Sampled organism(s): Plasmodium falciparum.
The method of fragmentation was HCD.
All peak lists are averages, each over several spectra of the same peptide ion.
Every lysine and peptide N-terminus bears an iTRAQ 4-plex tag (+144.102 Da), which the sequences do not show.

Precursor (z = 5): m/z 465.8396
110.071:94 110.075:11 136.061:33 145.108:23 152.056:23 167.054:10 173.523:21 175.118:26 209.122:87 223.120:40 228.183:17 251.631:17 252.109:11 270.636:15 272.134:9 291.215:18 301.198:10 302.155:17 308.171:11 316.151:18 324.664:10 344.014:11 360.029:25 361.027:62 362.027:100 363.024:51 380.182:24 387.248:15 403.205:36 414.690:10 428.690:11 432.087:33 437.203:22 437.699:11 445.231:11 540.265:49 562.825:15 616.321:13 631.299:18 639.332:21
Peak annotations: 175.118 (y1) | 403.205 (y3) | 540.265 (y4) | 270.636 (y4^2) | 639.332 (y5) | 562.825 (y8^2) | 308.171 (b1) | 445.231 (b2) | 223.120 (b2^2) | 251.631 (b3^2) | 631.299 (b4) | 316.151 (b4^2) | 380.182 (b5^2) | 437.203 (b6^2) | 272.134 (y2-NH3) | 428.690 (b6-NH3^2) | 252.109 (int HN) | 387.248 (int NK) | 616.321 (int NDNK) | 110.071 (H immonium) | 145.108 (whole tag) | 437.699 (b6^2 iso1)
Suggested sequence: YHGEQNVNDNKVVHNNR (firm)
Modifications: only the fixed ones | Chemical formula: C92[13C]6H153N33[15N]2O31 | Calculated mass: 2324.1614 Da | Explained intensity: 48% | Residues whose order the peaks leave open: V7-D9, N10-V12